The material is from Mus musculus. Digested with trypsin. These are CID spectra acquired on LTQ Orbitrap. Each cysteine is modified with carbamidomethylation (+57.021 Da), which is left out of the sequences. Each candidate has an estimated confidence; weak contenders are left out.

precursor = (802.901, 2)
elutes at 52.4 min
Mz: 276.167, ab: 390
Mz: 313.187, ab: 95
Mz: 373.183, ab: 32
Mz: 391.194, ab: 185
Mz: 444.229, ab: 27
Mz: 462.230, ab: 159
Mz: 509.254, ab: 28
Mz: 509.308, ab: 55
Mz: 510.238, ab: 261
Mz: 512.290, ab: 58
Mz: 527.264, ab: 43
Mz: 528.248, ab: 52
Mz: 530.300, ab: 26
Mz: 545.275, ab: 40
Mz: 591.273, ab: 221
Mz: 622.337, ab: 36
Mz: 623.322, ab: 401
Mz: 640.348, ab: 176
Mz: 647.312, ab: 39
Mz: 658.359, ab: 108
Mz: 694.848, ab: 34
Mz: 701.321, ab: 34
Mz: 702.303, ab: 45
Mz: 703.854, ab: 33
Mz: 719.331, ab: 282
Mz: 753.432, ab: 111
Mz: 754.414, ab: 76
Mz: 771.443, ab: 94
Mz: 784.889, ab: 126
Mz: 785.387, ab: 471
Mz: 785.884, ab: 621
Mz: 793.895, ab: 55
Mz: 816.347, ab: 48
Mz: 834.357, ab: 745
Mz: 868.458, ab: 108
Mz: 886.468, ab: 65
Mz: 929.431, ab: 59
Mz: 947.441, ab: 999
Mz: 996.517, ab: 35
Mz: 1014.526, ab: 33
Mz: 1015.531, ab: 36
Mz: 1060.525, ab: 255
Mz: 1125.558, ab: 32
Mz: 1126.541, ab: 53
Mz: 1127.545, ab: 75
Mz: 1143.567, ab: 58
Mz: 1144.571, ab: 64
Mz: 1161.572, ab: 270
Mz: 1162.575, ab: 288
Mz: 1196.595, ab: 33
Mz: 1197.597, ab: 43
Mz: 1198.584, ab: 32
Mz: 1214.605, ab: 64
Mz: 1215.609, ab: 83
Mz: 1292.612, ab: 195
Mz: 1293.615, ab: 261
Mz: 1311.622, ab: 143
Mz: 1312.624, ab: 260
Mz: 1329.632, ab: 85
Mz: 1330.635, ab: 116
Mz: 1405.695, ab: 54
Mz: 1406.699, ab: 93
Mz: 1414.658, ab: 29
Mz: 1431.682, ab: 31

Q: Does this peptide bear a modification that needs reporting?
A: No, none.

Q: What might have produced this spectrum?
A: QAIMTILDQEADTR
Chance of being right: 0.99
Next best: none in contention

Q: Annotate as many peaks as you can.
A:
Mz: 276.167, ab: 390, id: y2
Mz: 313.187, ab: 95, id: b3
Mz: 373.183, ab: 32, id: y3-H2O
Mz: 391.194, ab: 185, id: y3
Mz: 444.229, ab: 27, id: b4
Mz: 462.230, ab: 159, id: y4
Mz: 509.254, ab: 28, id: ?
Mz: 509.308, ab: 55, id: ?
Mz: 510.238, ab: 261, id: ?
Mz: 512.290, ab: 58, id: ?
Mz: 527.264, ab: 43, id: b5-H2O
Mz: 528.248, ab: 52, id: b5-NH3
Mz: 530.300, ab: 26, id: ?
Mz: 545.275, ab: 40, id: b5
Mz: 591.273, ab: 221, id: y5
Mz: 622.337, ab: 36, id: ?
Mz: 623.322, ab: 401, id: ?
Mz: 640.348, ab: 176, id: b6-H2O
Mz: 647.312, ab: 39, id: ?
Mz: 658.359, ab: 108, id: b6
Mz: 694.848, ab: 34, id: ?
Mz: 701.321, ab: 34, id: y6-H2O
Mz: 702.303, ab: 45, id: y6-NH3
Mz: 703.854, ab: 33, id: ?
Mz: 719.331, ab: 282, id: y6
Mz: 753.432, ab: 111, id: b7-H2O
Mz: 754.414, ab: 76, id: b7-NH3
Mz: 771.443, ab: 94, id: b7
Mz: 784.889, ab: 126, id: ?
Mz: 785.387, ab: 471, id: ?
Mz: 785.884, ab: 621, id: ?
Mz: 793.895, ab: 55, id: parent-H2O²⁺
Mz: 816.347, ab: 48, id: y7-H2O
Mz: 834.357, ab: 745, id: y7
Mz: 868.458, ab: 108, id: b8-H2O
Mz: 886.468, ab: 65, id: b8
Mz: 929.431, ab: 59, id: y8-H2O
Mz: 947.441, ab: 999, id: y8
Mz: 996.517, ab: 35, id: b9-H2O
Mz: 1014.526, ab: 33, id: b9
Mz: 1015.531, ab: 36, id: b9 iso1
Mz: 1060.525, ab: 255, id: y9
Mz: 1125.558, ab: 32, id: b10-H2O
Mz: 1126.541, ab: 53, id: b10-NH3
Mz: 1127.545, ab: 75, id: ?
Mz: 1143.567, ab: 58, id: b10
Mz: 1144.571, ab: 64, id: b10 iso1
Mz: 1161.572, ab: 270, id: y10
Mz: 1162.575, ab: 288, id: y10 iso1
Mz: 1196.595, ab: 33, id: b11-H2O
Mz: 1197.597, ab: 43, id: b11-H2O iso1
Mz: 1198.584, ab: 32, id: ?
Mz: 1214.605, ab: 64, id: b11
Mz: 1215.609, ab: 83, id: b11 iso1
Mz: 1292.612, ab: 195, id: y11
Mz: 1293.615, ab: 261, id: y11 iso1
Mz: 1311.622, ab: 143, id: b12-H2O
Mz: 1312.624, ab: 260, id: ?
Mz: 1329.632, ab: 85, id: b12
Mz: 1330.635, ab: 116, id: b12 iso1
Mz: 1405.695, ab: 54, id: y12
Mz: 1406.699, ab: 93, id: ?
Mz: 1414.658, ab: 29, id: ?
Mz: 1431.682, ab: 31, id: ?

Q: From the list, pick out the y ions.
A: y2, y3, y4, y5, y6, y7, y8, y9, y10, y11 and y12.

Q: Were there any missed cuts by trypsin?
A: None were missed.